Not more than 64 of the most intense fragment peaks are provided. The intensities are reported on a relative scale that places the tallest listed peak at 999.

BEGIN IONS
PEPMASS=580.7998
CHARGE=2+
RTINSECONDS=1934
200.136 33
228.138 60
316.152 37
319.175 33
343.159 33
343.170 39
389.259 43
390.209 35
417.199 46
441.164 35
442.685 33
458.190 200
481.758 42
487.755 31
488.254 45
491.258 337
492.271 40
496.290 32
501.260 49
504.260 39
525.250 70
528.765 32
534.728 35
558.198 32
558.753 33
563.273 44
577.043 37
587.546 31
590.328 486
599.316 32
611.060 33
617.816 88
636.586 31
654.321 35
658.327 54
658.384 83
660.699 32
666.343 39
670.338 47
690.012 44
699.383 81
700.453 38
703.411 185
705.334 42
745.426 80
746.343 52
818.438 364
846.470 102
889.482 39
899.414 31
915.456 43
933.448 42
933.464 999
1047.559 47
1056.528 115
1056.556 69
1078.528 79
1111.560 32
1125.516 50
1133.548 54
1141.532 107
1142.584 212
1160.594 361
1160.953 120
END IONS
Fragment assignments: 200.136 is a2, 228.138 is b2, 343.159 is b3, 441.164 is b4-NH3, 458.190 is b4, 491.258 is y4, 670.338 is b6, 703.411 is y6, 818.438 is y7, 915.456 is y8-H2O, 933.464 is y8, 1160.594 is prec
Ranking:
1. NLDDVLNTTR 85%
2. NLDDLVNTTR 5%
These differ by one swap of neighbours.
Modifications: none
Mass error: +1.5 ppm
Bond coverage: 4 of 9

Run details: The protein sample was treated with trypsin for digestion. Acquired on timsTOF Pro.